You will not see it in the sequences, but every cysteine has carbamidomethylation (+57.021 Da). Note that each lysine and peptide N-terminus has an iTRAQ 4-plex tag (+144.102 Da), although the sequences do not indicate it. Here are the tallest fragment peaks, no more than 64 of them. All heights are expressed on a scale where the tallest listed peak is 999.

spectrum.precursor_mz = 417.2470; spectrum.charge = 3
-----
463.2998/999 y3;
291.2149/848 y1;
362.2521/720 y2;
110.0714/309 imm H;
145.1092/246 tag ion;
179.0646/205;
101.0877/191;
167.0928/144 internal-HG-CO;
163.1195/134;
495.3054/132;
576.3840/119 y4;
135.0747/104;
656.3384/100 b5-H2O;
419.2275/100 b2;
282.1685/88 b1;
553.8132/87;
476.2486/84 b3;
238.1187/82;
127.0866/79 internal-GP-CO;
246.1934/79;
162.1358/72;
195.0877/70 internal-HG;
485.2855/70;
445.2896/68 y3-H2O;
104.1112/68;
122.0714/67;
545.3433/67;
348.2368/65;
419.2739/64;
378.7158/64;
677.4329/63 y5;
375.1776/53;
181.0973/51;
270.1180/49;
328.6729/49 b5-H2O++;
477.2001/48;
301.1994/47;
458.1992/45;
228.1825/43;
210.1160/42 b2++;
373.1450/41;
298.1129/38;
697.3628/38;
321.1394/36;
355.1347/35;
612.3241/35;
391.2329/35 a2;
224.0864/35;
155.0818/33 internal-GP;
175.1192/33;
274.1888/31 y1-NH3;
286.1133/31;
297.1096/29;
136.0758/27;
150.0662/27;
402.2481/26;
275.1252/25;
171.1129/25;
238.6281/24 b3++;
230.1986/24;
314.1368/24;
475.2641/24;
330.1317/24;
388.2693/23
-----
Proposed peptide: HHGPTITAK
Confidence: firm, 99%
Monoisotopic mass: 1248.7182 Da | Explained intensity: 63% | Backbone bonds with an ion: 8 of 8 | Source protein: Protein AMBP (AMBP, P02760) | Location: 141-149 | Neutral mass: 1248.719 Da | Order not fixed by the main ion series: none

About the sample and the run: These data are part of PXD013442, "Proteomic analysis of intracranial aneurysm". Material from Homo sapiens was analysed. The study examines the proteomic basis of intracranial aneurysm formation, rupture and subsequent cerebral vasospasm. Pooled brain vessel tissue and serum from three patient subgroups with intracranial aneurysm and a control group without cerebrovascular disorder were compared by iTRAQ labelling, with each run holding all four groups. Experimental condition: material: brain vessel tissue; groups in itraq mix: control and three intracranial aneurysm subgroups (pooled). enzyme=trypsin. How were the spectra acquired? On LTQ Orbitrap, using HCD.